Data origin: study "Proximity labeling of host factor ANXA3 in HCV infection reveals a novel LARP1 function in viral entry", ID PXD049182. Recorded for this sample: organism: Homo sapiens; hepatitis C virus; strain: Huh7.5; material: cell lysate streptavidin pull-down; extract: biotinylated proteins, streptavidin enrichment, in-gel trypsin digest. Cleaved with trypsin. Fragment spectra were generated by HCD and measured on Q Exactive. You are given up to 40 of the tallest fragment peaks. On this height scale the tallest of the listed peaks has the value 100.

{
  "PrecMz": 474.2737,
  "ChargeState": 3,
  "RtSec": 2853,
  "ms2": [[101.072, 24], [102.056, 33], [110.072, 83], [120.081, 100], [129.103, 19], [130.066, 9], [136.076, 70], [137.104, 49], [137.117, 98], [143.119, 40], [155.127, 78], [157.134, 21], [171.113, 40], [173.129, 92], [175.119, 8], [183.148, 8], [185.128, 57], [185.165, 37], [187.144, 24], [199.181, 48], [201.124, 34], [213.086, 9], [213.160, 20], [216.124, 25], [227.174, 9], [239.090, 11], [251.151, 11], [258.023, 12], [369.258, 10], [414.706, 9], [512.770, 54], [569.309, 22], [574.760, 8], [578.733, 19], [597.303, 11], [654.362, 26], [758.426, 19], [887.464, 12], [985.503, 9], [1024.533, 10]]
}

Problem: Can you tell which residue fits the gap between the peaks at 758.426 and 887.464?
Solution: The observed gap, 129.038, agrees with the residue mass of glutamate (E), 129.043.

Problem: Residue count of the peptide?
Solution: 12 amino acid residues.

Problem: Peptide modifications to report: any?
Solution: Yes, as follows: a heavy SILAC label on K12.

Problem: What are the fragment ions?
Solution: 155.127 y1 +K[+8.0142] | 369.258 y3 +TL | 758.426 y6 +NFQ | 887.464 y7 +E | 1024.533 y8 +H | 512.770 y8^2 | 569.309 y9^2 +L | 654.362 y11^2 +GI | 171.113 b2 +IG | 137.117 y1-18 | 143.119 a2 | 101.072 immonium Q | 102.056 immonium E | 110.072 immonium H | 120.081 immonium F

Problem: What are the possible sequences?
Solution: IGILHENFQTLK[+8.0142] [high]

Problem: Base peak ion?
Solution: Peak m/z 120.081 -> immonium F: the immonium ion of phenylalanine.

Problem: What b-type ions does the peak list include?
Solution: b2.